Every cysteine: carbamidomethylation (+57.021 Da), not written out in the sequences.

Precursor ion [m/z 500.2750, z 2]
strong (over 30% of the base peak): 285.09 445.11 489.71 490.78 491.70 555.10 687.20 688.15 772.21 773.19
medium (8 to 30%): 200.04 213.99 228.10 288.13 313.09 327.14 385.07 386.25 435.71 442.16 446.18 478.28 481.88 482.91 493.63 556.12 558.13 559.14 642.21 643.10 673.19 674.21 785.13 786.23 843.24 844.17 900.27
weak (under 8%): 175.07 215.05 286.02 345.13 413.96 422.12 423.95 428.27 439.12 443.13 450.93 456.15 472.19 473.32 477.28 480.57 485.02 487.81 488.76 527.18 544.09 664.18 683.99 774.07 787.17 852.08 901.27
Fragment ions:
- y_4, 445.11
- y_5 +I, 558.13
- y_6 +E, 687.20
- y_7 +V, 786.23
- y_8 +G, 843.24
- y_8++, 422.12
- y_9 +G, 900.27
- b_3 +VGG, 213.99
- b_4 +V, 313.09
- b_5 +E, 442.16
- b_6 +I, 555.10
- a_6, 527.18
- prec-H2O++, 490.78
- b_5 isotope, 443.13
- y_4 isotope, 446.18
- b_6 isotope, 556.12
- y_5 isotope, 559.14
- y_6 isotope, 688.15
- y_7 isotope, 787.17
- y_8 isotope, 844.17
- y_9 isotope, 901.27
First choice: VGGVEIPNSK
Reliability: 0.95
Mods: none
Molecular formula: C43H74N12O15
Precursor error: -4.2 ppm
Intensity explained: 45%
Cleavages seen: 6 of 9
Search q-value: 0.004
Protein match: 30S ribosomal protein S13, chloroplastic (KP509_05G059300, A0A8T2UUS1)
Protein positions: 43-52
Precursor neutral mass: 998.535 Da

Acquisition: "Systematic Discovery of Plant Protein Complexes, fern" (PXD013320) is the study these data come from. Organism(s): Ceratopteris richardii. Conditions of this sample: run type: fraction series; material: frond extract; extract: native extract, size exclusion chromatography. The digesting enzyme was trypsin. Which instrument? Orbitrap Fusion. Fragment masses are of low resolution, good to about 0.5 m/z.